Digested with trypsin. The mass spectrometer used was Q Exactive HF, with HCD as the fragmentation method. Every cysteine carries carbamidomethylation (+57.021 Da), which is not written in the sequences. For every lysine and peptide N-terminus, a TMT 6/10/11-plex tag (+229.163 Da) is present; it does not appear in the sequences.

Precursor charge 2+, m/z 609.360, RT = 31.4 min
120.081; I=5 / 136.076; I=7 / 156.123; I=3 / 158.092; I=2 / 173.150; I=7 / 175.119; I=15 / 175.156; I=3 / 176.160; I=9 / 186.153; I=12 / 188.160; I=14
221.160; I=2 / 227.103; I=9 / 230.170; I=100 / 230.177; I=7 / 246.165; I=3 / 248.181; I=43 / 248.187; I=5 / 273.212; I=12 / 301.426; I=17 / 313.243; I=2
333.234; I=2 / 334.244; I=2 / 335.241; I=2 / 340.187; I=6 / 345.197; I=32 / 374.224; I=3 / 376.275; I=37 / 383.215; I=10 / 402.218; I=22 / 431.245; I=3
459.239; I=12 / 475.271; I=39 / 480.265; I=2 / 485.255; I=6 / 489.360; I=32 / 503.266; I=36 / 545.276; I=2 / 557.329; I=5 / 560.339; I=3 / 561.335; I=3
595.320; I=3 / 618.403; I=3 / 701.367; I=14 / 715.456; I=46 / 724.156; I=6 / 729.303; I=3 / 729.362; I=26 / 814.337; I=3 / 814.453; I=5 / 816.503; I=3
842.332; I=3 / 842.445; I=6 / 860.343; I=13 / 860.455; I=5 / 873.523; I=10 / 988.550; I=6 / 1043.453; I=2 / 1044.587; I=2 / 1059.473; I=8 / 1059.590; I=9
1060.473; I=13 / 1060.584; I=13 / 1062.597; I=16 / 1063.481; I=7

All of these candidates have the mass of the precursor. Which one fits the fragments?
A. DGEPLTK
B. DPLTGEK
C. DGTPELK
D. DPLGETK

Select C (DGTPELK). Per candidate, the matched b and y ions number 6 for A, 4 for B, 11 for C and 4 for D.

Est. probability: 99%
Explained peaks: 230.17 [intact tag], 340.19 [internal PEL], 345.20 [b1], 374.22 [a2], 376.28 [y1], 402.22 [b2], 475.27 [a3], 485.26 [b3-H2O], 489.36 [y2], 503.27 [b3], 618.40 [y3], 701.37 [a5], 715.46 [y4], 729.36 [b5], 814.45 [a6], 816.50 [y5], 842.45 [b6], 873.52 [y6]